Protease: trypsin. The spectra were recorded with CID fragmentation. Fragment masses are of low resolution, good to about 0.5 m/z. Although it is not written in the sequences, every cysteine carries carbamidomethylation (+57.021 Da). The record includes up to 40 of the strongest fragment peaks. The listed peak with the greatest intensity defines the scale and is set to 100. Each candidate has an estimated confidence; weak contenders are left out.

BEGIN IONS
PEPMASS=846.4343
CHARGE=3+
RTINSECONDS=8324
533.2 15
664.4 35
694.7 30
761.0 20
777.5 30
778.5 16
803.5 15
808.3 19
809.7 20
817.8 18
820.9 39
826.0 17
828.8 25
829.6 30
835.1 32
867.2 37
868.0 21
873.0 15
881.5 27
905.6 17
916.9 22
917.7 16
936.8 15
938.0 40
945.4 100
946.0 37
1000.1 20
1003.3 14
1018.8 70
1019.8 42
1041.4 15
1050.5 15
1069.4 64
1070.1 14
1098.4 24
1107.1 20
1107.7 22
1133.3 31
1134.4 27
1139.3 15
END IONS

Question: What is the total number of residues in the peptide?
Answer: The peptide is 22 residues long.

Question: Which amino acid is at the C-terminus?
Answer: Arginine (R)

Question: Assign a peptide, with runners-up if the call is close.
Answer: ASLETFGVDSNRLEIQIMQMVR, 0.99

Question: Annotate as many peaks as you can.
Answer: {"533.2": "y4", "664.4": "y5", "777.5": "y6", "778.5": "y6 isotope", "809.7": "y13++", "867.2": "y14++", "905.6": "y7", "916.9": "y15++", "945.4": "y16++", "1003.3": "b18++", "1018.8": "y17++ or y8", "1069.4": "y18++"}

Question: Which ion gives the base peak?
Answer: You are looking at y16++ at m/z 945.4, which corresponds to the last 16 residues (GVDSNRLEIQIMQMVR), charge 2+.

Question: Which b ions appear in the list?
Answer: b18.

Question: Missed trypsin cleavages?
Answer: 1, C-terminal to R12.